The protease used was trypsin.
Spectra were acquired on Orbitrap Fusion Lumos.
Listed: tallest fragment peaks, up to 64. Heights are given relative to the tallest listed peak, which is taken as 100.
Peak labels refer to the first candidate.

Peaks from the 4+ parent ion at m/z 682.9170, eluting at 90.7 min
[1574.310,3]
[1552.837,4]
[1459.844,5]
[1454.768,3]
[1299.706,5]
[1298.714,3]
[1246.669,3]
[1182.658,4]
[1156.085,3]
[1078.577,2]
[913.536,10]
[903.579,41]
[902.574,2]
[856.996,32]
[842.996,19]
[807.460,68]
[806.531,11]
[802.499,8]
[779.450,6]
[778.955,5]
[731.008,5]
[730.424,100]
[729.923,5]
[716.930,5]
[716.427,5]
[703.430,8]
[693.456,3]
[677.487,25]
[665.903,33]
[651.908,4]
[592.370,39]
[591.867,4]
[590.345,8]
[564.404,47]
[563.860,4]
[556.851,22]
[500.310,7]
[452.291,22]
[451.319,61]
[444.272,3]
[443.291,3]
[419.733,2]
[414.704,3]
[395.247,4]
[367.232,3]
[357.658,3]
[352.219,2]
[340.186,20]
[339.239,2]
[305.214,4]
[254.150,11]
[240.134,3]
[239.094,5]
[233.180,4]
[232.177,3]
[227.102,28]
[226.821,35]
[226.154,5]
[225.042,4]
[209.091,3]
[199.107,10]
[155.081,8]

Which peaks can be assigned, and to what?
| m/z | ion |
|---|---|
| 155.081 | internal PG |
| 199.107 | internal EP-CO |
| 209.091 | internal EP-H2O |
| 227.102 | internal EP |
| 254.150 | internal PGV |
| 305.214 | intact tag |
| 340.186 | internal IPE |
| 367.232 | internal PGVI |
| 443.291 | y5-H2O++ |
| 451.319 | y1 |
| 500.310 | b3++ |
| 556.851 | b4++ |
| 564.404 | y2 |
| 592.370 | b5++ |
| 665.903 | b6++ |
| 677.487 | y3 |
| 730.424 | b7++ |
| 778.955 | b8++ |
| 779.450 | b8++ iso1 |
| 806.531 | y4 |
| 807.460 | b9++ |
| 856.996 | b10++ |
| 903.579 | y5 |
| 913.536 | b11++ |
| 1459.844 | b7 |

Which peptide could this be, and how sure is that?
* [TMTpro]-FDK[TMTpro]LAFEPGVIPELLK[TMTpro] (0.99)